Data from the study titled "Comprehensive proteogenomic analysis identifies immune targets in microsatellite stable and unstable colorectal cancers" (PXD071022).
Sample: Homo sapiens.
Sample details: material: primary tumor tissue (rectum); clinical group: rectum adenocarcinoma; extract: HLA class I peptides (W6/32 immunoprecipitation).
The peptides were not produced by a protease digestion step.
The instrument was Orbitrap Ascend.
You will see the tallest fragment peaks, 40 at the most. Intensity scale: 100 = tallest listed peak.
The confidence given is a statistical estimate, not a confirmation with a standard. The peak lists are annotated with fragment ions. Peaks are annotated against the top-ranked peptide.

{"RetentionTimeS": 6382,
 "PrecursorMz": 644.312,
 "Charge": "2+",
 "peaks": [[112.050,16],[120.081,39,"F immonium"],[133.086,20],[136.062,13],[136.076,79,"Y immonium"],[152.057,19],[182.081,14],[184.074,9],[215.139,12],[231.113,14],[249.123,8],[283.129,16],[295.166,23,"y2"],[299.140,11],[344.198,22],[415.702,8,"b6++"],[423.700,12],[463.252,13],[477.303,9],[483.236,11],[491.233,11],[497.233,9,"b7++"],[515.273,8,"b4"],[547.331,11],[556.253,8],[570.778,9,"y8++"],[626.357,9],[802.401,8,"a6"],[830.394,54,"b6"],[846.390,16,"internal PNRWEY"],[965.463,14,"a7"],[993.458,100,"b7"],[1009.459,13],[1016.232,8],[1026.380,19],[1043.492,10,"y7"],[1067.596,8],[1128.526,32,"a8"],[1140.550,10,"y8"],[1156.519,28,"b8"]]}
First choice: FPNRWEYYL
Posterior probability: 99%
Molecular formula: C64H82N14O15
Bonds covered: 6 of 8
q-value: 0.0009
Protein match: Apoptotic protease-activating factor 1 (APAF1, O14727)
Residues: 334-342
Neutral mass: 1286.609 Da
Residues the ladder does not order: N3-R4, W5-E6